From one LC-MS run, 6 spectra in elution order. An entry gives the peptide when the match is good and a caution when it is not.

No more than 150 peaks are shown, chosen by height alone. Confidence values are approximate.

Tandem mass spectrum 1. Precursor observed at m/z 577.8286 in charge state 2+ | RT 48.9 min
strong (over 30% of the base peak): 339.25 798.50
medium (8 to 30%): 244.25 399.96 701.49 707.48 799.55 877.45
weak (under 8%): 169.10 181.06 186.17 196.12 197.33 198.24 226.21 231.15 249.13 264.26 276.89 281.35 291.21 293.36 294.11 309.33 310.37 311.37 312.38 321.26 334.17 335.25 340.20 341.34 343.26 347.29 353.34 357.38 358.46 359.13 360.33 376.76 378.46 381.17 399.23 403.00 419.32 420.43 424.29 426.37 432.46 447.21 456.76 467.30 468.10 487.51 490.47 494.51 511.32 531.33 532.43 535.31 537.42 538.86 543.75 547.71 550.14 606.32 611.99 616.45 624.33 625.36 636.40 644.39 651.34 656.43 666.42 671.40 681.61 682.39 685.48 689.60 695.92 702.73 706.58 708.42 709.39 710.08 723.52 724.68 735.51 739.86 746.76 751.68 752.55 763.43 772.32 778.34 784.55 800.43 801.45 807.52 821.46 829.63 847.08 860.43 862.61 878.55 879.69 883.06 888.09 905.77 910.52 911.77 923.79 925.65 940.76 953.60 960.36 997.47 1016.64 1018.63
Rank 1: [+27.9949]-SKLPGIVAEGR [weak]; alternatively S[+27.9949]KLPGIVAEGR [very weak]
Too few site-determining ions to place the modification firmly.
Protein's organism: Homo sapiens
Neutral mass: 1153.643 Da
Matched peaks, taking the likeliest candidate:
226.21,b2-18
244.25,b2
339.25,b3-18
357.38,b3
399.96,y8^2
531.33,y5
532.43,y5 iso1
624.33,b6
625.36,b6 iso1
701.49,y7
798.50,y8
799.55,y8 iso1
911.77,y9

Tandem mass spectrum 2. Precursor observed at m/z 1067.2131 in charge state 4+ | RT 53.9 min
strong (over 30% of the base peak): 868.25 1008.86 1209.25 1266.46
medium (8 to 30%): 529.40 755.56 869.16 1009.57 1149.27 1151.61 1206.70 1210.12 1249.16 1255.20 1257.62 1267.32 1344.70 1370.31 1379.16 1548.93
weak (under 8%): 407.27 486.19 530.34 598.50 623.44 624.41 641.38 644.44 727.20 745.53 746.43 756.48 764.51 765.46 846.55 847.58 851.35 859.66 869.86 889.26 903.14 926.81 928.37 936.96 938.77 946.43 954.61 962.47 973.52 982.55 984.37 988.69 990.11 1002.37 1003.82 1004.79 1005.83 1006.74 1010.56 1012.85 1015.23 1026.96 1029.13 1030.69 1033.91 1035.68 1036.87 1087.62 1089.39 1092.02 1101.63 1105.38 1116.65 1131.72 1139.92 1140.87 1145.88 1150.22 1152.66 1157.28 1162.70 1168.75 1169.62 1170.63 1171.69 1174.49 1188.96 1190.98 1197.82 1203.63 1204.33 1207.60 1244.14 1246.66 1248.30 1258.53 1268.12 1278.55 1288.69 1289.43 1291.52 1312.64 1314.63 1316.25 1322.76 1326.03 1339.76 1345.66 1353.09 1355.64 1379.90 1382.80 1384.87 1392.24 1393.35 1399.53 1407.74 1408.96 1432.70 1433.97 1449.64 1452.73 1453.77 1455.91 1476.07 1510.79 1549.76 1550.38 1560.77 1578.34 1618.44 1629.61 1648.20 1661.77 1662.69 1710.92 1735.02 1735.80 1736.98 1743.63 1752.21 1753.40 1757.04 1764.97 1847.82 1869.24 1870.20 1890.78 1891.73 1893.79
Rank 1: FSPATHPSEGLEENYC[+57.0215]RNPDN[+0.9840]DPQGPWC[+57.0215]YTTDPEKR [very weak]; alternatively FSPATHPSEGLEENYC[+57.0215]RNPDNDPQGPWC[+57.0215]YTTDPEKR isolated at M+1 [very weak]; alternatively FSPATHPSEGLEEN[+0.9840]YC[+57.0215]RNPDNDPQGPWC[+57.0215]YTTDPEKR [very weak]; alternatively FSPATHPSEGLEENYC[+57.0215]RNPDNDPQ[+0.9840]GPWC[+57.0215]YTTDPEKR [very weak]
Neutral mass: 4264.823 Da
Matched peaks, taking the likeliest candidate:
529.40,y4
530.34,y4 iso1
641.38,b6
745.53,y6
755.56,y12^2
846.55,y7
847.58,y7 iso1
868.25,y14^2
1009.57,y8
1010.56,y8 iso1
1151.61,b20^2 or y9-18
1209.25,b21^2
1255.20,y31^3
1257.62,b22-18^2
1266.46,b22^2
1344.70,y34^3
1370.31,b24-18^2
1379.16,b24^2
1452.73,y11
1453.77,y11 iso1
1548.93,b27^2

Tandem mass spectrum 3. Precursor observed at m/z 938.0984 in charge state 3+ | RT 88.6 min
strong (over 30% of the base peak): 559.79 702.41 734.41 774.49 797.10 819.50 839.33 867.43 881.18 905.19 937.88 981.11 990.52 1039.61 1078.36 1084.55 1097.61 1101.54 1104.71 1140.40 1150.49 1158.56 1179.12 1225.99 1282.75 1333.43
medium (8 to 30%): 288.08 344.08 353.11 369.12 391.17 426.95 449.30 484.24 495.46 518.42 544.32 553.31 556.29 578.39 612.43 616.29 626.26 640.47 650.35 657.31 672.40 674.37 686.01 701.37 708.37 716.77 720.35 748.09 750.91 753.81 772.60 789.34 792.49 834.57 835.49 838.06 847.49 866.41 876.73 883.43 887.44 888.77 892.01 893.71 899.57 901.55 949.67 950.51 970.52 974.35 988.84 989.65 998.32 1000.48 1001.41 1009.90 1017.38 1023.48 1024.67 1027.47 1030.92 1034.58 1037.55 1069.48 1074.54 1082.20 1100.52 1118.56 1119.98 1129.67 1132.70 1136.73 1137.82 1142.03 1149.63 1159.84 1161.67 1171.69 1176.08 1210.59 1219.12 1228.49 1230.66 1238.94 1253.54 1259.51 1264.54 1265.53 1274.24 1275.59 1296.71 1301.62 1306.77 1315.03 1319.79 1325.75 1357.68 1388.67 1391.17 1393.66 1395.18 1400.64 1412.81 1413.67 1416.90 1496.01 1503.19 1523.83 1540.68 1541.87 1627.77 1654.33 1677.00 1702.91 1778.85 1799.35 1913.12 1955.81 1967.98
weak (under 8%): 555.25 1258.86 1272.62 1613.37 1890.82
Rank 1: VAWHYDEEKIEFEWN[+0.9840]TGTNVDTK [weak]; alternatively VAWHYDEEKIEFEWNTGTN[+0.9840]VDTK [very weak]; alternatively VAWHYDEEKIEFEWNTGTNVDTK isolated at M+1 [very weak]
Protein's organism: Homo sapiens
Neutral mass: 2811.273 Da
Matched peaks, taking the likeliest candidate:
559.79,b13^3
657.31,b5
734.41,y7
774.49,b12^2
819.50,y20^3
839.33,b13^2
892.01,y15^2
901.55,b7
905.19,y22^3
950.51,y9
1078.36,y18^2
1158.56,b9
1176.08,b19^2
1225.99,b20^2
1228.49,y20^2
1253.54,b10-18
1333.43,b22^2
1400.64,b11
1412.81,y12

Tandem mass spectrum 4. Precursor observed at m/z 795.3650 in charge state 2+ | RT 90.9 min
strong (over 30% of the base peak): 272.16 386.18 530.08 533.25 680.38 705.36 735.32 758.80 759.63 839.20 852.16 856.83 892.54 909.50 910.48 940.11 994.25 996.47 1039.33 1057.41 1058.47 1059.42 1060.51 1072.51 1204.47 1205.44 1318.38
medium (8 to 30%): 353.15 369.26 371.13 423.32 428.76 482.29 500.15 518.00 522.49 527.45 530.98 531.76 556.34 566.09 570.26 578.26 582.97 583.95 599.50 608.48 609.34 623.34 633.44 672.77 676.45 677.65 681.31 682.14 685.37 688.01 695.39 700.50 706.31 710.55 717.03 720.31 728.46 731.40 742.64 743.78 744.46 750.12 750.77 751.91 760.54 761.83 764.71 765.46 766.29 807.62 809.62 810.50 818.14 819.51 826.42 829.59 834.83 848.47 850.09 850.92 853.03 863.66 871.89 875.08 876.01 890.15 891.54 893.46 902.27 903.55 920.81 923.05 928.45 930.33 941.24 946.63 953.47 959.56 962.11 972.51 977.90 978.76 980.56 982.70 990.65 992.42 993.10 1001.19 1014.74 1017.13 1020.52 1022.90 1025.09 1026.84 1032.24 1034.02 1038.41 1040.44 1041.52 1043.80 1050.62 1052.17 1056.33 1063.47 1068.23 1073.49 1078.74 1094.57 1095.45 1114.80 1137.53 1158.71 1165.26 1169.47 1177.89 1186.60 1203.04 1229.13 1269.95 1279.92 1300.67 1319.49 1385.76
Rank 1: [+27.9949]-TATSEYQTFFNPR [strong]
Molecular formula: C71H100N18O24
Precursor mass error: -0.2 ppm
Protein's organism: Homo sapiens
Neutral mass: 1588.715 Da
Matched peaks:
272.16,y2
371.13,b4-18
386.18,y3
500.15,b5-18
533.25,y4
680.38,y5
909.50,y7
1057.41,b9
1072.51,y8
1073.49,y8 iso1
1204.47,b10
1205.44,b10 iso1

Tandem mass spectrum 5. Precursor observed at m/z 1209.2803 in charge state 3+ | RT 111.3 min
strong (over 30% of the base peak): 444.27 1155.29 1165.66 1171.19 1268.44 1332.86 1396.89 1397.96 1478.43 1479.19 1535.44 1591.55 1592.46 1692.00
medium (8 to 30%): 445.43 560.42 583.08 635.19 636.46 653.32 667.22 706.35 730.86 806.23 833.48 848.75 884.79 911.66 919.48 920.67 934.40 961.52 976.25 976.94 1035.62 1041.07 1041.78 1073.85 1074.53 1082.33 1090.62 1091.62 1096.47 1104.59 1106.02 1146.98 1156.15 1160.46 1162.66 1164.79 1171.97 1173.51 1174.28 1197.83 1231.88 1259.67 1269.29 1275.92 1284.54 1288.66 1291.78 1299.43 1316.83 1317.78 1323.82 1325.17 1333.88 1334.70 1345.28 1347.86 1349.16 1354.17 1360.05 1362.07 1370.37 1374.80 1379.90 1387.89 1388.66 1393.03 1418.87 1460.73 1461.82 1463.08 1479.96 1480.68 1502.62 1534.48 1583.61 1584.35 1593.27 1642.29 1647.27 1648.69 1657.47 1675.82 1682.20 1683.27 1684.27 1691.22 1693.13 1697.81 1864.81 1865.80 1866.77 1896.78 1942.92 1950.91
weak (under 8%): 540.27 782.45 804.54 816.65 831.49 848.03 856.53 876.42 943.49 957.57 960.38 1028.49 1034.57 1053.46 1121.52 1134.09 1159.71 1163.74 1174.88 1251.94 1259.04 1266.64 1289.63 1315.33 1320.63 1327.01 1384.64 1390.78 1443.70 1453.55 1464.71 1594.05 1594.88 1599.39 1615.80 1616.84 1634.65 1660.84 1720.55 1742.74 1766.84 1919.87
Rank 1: DKAQNLYQELLTQEGQASFQGLKDNVFDGLVR isolated at M+1 [moderate]
Neutral mass: 3624.819 Da (M+1 peak)
Matched peaks:
444.27,y4
445.43,y4 iso1
540.27,b5-17
653.32,b6-17
706.35,y6
804.54,y14^2
833.48,b7
848.03,y15^2
919.48,y8
920.67,y8 iso1
943.49,b8-18
961.52,b8
976.25,y18^2
1034.57,y9
1090.62,b9
1091.62,b9 iso1
1104.59,y20^2 or y29^3
1146.98,b20^2
1155.29,y21^2
1162.66,y10
1163.74,y10 iso1
1268.44,y23^2
1316.83,b11
1332.86,y12 or y24^2
1396.89,y25^2
1443.70,y13-17
1460.73,y13
1461.82,y13 iso1
1478.43,y26^2
1591.55,b28^2
1691.22,y30^2
1950.91,y18

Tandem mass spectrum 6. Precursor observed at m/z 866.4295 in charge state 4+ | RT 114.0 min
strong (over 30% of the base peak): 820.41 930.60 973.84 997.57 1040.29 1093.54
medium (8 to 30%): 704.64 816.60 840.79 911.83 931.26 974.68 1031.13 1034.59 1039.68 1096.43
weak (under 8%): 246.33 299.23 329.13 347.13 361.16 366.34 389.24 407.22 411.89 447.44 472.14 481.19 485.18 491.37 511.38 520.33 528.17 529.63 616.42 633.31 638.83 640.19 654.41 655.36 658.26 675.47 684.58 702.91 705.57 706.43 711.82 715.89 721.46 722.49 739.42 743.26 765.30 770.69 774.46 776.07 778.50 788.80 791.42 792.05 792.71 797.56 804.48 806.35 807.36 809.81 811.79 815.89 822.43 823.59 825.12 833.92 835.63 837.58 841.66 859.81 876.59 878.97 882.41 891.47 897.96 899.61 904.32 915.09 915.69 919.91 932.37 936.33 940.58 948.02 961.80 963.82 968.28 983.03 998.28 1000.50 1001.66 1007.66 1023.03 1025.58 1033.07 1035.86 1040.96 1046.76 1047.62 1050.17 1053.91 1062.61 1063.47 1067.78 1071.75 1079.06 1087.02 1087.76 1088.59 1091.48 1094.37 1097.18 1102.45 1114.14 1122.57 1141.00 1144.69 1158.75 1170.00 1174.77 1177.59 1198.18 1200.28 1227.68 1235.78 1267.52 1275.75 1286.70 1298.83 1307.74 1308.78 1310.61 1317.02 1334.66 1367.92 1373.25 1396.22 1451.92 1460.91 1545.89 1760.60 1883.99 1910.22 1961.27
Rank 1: no peptide assigned
Neutral mass: 3461.689 Da

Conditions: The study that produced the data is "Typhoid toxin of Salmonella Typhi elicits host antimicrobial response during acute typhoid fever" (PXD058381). The biological source of the sample is Homo sapiens. The sample: material: blood plasma, immunodepleted of 14 abundant proteins. Protein cleavage by trypsin. How were the spectra acquired? On LTQ Orbitrap Elite, using CID. Fragment m/z values are accurate only to about 0.5.